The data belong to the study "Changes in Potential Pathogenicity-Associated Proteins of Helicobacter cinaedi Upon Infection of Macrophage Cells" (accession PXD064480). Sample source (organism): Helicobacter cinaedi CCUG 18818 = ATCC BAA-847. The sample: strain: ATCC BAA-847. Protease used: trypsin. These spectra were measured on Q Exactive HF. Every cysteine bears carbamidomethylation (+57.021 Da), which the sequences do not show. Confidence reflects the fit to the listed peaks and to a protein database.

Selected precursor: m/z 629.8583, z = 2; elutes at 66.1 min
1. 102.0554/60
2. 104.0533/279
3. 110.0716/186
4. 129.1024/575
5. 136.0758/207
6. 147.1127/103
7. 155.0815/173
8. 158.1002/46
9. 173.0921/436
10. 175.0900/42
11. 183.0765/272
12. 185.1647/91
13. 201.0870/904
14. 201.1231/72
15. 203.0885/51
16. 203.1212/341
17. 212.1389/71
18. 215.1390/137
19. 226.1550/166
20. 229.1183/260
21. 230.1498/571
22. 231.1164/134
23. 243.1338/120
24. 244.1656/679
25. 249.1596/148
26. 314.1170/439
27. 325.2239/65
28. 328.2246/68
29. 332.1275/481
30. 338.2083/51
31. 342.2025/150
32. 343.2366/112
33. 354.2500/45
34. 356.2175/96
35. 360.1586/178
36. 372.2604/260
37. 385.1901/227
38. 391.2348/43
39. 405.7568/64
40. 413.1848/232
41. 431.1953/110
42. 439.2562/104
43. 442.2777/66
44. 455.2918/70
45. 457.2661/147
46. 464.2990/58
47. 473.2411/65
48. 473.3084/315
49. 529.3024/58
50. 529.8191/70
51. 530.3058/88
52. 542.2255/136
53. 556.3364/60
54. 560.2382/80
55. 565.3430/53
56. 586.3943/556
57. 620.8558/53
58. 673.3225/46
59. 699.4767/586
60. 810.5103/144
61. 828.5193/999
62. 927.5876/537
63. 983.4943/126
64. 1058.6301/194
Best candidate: EAMVEILTKPK, 99%
Mods: none
Molecular formula: C56H99N13O17S
Error: +1.4 ppm
Cleavages seen: 9 of 10
Protein match: ATP-dependent Clp protease ATP-binding subunit ClpX (clpX, A0AAI8ML48)
Residues the ladder does not order: E1-A2
Labelled peaks:
- a_1+, 102.0554
- imm M, 104.0533
- y_1-H2O+, 129.1024
- y_1+, 147.1127
- a_2+, 173.0921
- b_2-H2O+, 183.0765
- b_2+, 201.0870
- internal VE-CO, 201.1231
- internal MV-CO, 203.1212
- internal TK-H2O, 212.1389
- internal LT, 215.1390
- y_2-H2O+, 226.1550
- internal VE, 229.1183
- internal TK, 230.1498
- internal MV, 231.1164
- internal EI, 243.1338
- y_2+, 244.1656
- b_3-H2O+, 314.1170
- internal LTK-H2O, 325.2239
- internal ILT, 328.2246
- b_3+, 332.1275
- internal EIL-H2O, 338.2083
- internal VEI, 342.2025
- internal LTK, 343.2366
- y_3-H2O+, 354.2500
- internal EIL, 356.2175
- internal MVE, 360.1586
- y_3+, 372.2604
- y_7-H2O++, 405.7568
- b_4-H2O+, 413.1848
- b_4+, 431.1953
- internal EILT, 457.2661
- y_8++, 464.2990
- internal MVEI, 473.2411
- y_4+, 473.3084
- y_9++, 529.8191
- b_5-H2O+, 542.2255
- y_10-H2O++, 556.3364
- b_5+, 560.2382
- y_5+, 586.3943
- precursor-H2O++, 620.8558
- b_6+, 673.3225
- y_6+, 699.4767
- y_7-H2O+, 810.5103
- y_7+, 828.5193
- y_8+, 927.5876
- y_9+, 1058.6301